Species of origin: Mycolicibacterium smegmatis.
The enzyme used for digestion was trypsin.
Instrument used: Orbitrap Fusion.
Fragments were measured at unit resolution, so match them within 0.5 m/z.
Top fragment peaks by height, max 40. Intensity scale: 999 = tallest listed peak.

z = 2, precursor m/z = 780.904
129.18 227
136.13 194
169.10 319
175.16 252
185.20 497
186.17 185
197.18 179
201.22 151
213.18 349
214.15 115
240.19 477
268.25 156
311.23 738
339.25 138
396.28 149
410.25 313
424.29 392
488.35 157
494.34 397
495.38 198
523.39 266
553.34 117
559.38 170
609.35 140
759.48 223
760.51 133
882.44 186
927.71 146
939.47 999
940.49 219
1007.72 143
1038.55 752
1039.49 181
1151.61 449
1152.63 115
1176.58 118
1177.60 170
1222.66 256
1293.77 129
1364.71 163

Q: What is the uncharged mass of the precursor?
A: 1559.793 Da, calculated as (m/z − 1.00728) × 2.

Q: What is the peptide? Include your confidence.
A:
* VPAAALVGGSEDVGYR [99%]

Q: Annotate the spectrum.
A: 136.13 (imm Y), 169.10 (a2), 175.16 (y1), 197.18 (b2), 240.19 (a3), 268.25 (b3), 311.23 (a4), 339.25 (b4), 410.25 (b5), 494.34 (y4), 523.39 (b6), 609.35 (y5), 882.44 (y8), 939.47 (y9), 940.49 (y9 iso1), 1038.55 (y10), 1039.49 (y10 iso1), 1151.61 (y11), 1152.63 (y11 iso1), 1222.66 (y12), 1293.77 (y13), 1364.71 (y14)